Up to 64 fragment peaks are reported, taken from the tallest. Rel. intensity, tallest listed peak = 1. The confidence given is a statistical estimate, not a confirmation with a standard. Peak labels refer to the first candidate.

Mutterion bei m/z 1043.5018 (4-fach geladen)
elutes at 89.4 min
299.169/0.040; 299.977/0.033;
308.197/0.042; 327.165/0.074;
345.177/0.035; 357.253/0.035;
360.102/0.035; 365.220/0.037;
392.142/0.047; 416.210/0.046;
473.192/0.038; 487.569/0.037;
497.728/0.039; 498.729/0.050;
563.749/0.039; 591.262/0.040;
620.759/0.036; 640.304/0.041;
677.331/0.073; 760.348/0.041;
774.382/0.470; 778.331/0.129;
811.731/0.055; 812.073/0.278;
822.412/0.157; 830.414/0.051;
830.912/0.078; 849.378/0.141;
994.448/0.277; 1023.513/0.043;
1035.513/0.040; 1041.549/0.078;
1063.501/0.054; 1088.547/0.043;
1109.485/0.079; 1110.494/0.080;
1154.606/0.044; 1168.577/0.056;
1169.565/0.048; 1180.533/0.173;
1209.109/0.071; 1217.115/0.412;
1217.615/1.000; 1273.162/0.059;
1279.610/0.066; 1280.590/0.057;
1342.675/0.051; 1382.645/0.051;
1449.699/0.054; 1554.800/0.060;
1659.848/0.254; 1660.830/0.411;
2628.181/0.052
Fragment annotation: 822.412 = y6, 994.448 = y8 +GD, 497.728 = y8^2, 1109.485 = y9 +D, 1180.533 = y10 +A, 1279.610 = y11 +V, 640.304 = y11^2, 1449.699 = y13 +GL, 1659.848 = y15 +PL, 830.414 = y15^2, 1063.501 = y19^2, 1168.577 = y21^2 +PL, 1217.115 = y22^2 +P, 811.731 = y22^3, 345.177 = b3 +[+57.0215]-TSV, 416.210 = b4 +A, 778.331 = b7 +TNM[+15.9949], 849.378 = b8 +A, 677.331 = y5-NH3, 327.165 = b3-H2O, 308.197 = int. PPL, 365.220 = int. PPLG, 830.912 = y15^2+i, 1110.494 = y9+i, 1217.615 = y22^2+i
Putative IDs: {"[+57.0215]-TSVATNM[+15.9949]AFEDELGAQPPLGFFDPLGLVADGDQEKFDR": "unlikely, 35%"}
Observed mass: 4169.978 Da

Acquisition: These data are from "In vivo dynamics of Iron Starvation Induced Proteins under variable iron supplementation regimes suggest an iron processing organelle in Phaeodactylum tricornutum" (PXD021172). Species sampled: Phaeodactylum tricornutum. Recorded for this sample: material: cells. The proteins underwent trypsin digestion. The data come from Q Exactive Plus.